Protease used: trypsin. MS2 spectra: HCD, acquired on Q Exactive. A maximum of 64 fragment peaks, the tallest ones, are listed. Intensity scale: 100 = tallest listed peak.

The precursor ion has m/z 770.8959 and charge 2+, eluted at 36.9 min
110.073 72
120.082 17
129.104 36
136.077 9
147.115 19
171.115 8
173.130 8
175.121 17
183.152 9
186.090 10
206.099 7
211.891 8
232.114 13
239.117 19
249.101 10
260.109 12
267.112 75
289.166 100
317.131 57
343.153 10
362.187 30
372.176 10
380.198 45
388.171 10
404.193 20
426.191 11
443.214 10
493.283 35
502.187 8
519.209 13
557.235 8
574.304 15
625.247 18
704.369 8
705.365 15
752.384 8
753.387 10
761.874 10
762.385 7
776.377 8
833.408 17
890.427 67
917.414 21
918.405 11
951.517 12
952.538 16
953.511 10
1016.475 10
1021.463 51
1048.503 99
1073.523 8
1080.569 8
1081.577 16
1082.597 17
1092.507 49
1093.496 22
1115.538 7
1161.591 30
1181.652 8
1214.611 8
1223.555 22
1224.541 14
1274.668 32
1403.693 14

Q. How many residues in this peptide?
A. Residues: 13.

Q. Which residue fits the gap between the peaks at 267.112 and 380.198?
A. The gap amounts to 113.086; the matching residue is leucine or isoleucine (L/I) at residue mass 113.084.

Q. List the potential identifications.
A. HEILPNLVC(+57.02)C(+57.02)SAK (secure)

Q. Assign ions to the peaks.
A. 110.073 [imm(H)], 129.104 [y1-H2O], 147.115 [y1], 239.117 [a2], 249.101 [b2-H2O], 267.112 [b2], 362.187 [b3-H2O], 380.198 [b3], 493.283 [b4], 625.247 [y5], 704.369 [b6], 761.874 [prec-H2O(2+)], 762.385 [prec-NH3(2+)], 1048.503 [y9], 1161.591 [y10], 1274.668 [y11], 1403.693 [y12]

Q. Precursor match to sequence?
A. Compared with the calculated m/z (770.8842), the error amounts to +15.2 ppm.

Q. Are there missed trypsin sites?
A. No.

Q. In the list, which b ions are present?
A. b2, b3, b4 and b6.